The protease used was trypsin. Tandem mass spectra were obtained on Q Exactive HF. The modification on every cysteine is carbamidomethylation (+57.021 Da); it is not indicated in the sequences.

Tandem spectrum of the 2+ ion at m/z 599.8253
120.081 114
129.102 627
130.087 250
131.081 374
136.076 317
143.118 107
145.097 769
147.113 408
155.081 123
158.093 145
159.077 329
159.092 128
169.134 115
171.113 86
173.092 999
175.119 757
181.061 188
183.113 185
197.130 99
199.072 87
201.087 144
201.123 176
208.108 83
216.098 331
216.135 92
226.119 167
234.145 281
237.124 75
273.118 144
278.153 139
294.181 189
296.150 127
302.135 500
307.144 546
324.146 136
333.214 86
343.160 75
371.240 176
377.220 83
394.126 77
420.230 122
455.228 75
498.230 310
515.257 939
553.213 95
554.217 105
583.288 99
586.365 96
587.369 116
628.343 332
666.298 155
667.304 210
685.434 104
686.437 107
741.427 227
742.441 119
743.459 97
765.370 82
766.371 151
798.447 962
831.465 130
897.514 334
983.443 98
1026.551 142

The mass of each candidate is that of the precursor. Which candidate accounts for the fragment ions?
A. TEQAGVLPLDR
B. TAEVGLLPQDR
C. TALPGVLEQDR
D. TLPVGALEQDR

B

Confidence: 99%
Assignments:
mz,ion
173.092,b2
798.447,y7
515.257,y4
145.097,a2
175.119,y1
302.135,b3
897.514,y8
628.343,y5
498.230,y4-17
741.427,y6
226.119,PQ internal
158.093,y1-17
273.118,y2-17
201.087,AE internal
1026.551,y9
155.081,b2-18
143.118,GL-28 internal
171.113,GL internal